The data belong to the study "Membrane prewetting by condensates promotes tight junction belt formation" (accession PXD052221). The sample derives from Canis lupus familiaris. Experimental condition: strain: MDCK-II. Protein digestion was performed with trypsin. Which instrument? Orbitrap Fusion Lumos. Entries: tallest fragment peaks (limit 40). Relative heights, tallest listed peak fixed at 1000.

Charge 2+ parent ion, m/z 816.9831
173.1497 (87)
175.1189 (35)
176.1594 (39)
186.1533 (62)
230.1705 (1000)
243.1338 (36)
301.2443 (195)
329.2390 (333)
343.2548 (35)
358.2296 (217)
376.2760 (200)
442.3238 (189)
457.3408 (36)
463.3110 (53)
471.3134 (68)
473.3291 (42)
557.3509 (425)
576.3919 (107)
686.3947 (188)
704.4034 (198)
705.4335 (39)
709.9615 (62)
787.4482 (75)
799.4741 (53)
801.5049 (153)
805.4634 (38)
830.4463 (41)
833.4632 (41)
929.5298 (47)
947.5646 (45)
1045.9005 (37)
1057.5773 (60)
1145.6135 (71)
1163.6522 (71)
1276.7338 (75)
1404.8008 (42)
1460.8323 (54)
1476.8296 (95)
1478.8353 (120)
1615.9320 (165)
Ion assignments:
y_1: 376.28
y_3: 576.39
y_4: 705.43
y_6: 947.56
b_1: 358.23
b_2: 471.31
b_7: 1057.58
y_8-NH3: 1145.61
tag ion: 230.17
ID: [+229.1629]-QLSQELESLK[+229.1629]
Reliability: confident
Mods: a TMT 6/10/11-plex tag on the N-terminus and a TMT 6/10/11-plex tag on K10
Monoisotopic mass: 1631.9500 Da
Matched intensity: 37%
Order taken from the database: S3-Q4, E5-L6, S8-L9